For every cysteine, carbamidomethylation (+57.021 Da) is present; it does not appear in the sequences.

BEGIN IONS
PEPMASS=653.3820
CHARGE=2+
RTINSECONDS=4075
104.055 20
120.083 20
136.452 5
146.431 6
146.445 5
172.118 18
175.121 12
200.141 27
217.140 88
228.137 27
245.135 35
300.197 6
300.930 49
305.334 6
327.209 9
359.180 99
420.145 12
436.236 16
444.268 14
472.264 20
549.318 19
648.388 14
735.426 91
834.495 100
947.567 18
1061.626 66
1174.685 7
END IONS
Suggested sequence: MINIVSVLFNR, probability 0.99
Mass error: +16.8 ppm | Bonds covered: 8 of 10 | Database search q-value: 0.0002 | Protein: DUF1269 domain-containing protein (BTBSAS_230019, A0A1D2KAT2) | Residues: 1-11 | Taxon: Brochothrix thermosphacta | Measured neutral mass: 1304.749 Da | Residues the ladder does not order: M1-I2, F9-N10
Peak assignments:
- y1, 175.121
- y3, 436.236
- y4, 549.318
- y5, 648.388
- y6, 735.426
- y7, 834.495
- y8, 947.567
- y9, 1061.626
- b2, 245.135
- b3, 359.180
- b4, 472.264
- a2, 217.140
- a4, 444.268
- int(IN-CO), 200.141
- int(IN), 228.137
- int(IVS), 300.197
- int(NIV), 327.209
- immonium M, 104.055
- immonium F, 120.083

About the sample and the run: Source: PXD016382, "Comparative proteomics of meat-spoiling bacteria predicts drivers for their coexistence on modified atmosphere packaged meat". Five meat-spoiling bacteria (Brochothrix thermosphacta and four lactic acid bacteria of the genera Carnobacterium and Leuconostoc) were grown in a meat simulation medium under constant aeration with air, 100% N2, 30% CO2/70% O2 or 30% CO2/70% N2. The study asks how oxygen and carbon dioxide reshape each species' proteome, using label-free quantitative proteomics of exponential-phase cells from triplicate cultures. Proteins were subjected to digestion with trypsin. MS2 spectra: HCD, acquired on Q Exactive HF-X.